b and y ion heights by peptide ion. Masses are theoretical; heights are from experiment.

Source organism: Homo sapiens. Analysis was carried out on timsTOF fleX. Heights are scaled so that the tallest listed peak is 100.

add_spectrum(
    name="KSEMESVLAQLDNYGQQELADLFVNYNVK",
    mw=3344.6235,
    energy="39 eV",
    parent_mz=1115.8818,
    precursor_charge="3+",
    ions=[(488.244,19,"b(9)^2"),(883.467,40,"y(7)"),(904.444,30,"b(8)"),(961.452,95,"b(17)^2"),(1025.973,74,"b(18)^2"),(1065.510,100,"y(18)^2"),(1082.515,60,"b(19)^2"),(1111.578,67,"y(9)"),(1118.034,69,"b(20)^2"),(1182.615,45,"y(10)")]
)

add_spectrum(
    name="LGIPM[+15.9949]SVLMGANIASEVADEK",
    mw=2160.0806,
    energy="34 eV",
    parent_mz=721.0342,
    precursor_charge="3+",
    ions=[(848.400,25,"y(8)"),(939.453,14,"y(18)^2"),(958.510,100,"b(9)"),(961.484,61,"y(9)"),(1015.531,34,"b(10)"),(1075.527,52,"y(10)"),(1086.569,11,"b(11)"),(1200.612,60,"b(12)"),(1203.585,11,"y(12)")]
)

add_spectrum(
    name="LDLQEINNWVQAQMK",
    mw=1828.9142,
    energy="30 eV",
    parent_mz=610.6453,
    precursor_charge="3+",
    ions=[(599.304,62,"b(5)"),(890.455,26,"y(7)"),(940.473,77,"b(8)"),(1004.498,64,"y(8)"),(1126.553,100,"b(9)")]
)